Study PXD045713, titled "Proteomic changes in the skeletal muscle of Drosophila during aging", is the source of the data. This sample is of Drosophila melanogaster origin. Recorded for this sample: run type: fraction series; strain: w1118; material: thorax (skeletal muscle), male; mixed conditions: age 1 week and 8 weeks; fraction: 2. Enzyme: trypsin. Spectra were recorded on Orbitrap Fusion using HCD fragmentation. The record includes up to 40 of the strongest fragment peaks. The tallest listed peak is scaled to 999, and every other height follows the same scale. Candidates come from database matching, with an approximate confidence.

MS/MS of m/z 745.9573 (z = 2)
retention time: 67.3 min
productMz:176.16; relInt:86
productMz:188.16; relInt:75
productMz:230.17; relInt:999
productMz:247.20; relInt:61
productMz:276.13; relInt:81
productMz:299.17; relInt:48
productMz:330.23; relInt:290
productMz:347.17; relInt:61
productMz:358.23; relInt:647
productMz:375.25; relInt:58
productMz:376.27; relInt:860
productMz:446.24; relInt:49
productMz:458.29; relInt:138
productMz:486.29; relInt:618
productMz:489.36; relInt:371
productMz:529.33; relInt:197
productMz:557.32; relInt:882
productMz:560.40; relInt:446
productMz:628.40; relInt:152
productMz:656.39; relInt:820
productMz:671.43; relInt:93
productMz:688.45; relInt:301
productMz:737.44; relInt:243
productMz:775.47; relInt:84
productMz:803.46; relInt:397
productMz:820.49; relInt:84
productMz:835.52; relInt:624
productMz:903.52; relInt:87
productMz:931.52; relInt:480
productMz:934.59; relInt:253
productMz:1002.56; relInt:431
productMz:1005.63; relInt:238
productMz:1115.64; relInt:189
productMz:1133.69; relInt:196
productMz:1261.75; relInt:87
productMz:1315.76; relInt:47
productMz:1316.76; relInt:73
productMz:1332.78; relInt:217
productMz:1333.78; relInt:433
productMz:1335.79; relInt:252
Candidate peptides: {"[TMT6plex]-QQAVFQAIK[TMT6plex]": "99%"}
Modified residues: a TMT 6/10/11-plex tag on the N-terminus and a TMT 6/10/11-plex tag on K9
Molecular formula: C63[13C]8H117N15[15N]2O17
Calculated monoisotopic mass: 1489.9022 Da
Precursor error: -1.5 ppm
Explained intensity: 87%
Cleavages seen: 8 of 8
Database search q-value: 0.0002
Order not shown by the fragments: none
Fragment annotation:
230.17  intact tag
276.13  int. FQ
299.17  int. QAV
330.23  a1
347.17  int. FQA
358.23  b1
376.27  y1
446.24  int. QAVF
458.29  a2
486.29  b2
489.36  y2
529.33  a3
557.32  b3
560.40  y3
628.40  a4
656.39  b4
671.43  y4-NH3
688.45  y4
737.44  precursor-NH3++
775.47  a5
803.46  b5
835.52  y5
903.52  a6
931.52  b6
934.59  y6
1002.56  b7
1005.63  y7
1115.64  b8
1133.69  y8